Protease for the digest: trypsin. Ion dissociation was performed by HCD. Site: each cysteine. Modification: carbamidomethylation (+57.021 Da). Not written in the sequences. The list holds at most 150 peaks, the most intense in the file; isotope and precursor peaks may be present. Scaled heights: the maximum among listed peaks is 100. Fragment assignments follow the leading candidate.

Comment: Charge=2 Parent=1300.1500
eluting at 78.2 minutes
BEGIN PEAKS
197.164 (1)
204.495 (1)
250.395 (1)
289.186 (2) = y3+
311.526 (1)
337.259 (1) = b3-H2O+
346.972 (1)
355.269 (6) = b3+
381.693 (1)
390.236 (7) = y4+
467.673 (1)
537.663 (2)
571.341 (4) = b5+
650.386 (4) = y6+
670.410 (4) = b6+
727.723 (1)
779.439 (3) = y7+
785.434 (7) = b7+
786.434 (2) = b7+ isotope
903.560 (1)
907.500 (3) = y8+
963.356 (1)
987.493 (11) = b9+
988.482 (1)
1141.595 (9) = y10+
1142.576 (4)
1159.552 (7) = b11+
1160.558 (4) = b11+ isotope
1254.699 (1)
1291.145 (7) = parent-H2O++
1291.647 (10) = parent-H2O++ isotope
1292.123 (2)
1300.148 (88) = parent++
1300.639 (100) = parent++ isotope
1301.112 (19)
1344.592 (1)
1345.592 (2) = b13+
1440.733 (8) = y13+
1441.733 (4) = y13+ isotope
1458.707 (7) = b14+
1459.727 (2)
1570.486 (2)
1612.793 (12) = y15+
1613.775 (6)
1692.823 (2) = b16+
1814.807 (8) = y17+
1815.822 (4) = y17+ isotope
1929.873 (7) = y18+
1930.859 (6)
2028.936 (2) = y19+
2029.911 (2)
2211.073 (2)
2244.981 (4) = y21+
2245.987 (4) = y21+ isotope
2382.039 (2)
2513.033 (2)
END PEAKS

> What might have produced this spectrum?
* KLISEVDSDGDGEISFQEFLTAAK (prob. 99%)

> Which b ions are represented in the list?
b3, b5, b6, b7, b9, b11, b13, b14 and b16.

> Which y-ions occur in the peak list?
y3, y4, y6, y7, y8, y10, y13, y15, y17, y18, y19 and y21.

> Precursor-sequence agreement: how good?
By calculation the m/z is 1300.1423, which means an error of +5.9 ppm.

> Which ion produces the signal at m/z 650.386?
m/z: 650.386 | Ion: y6+ | Description: the last 6 residues (FLTAAK), charge 1+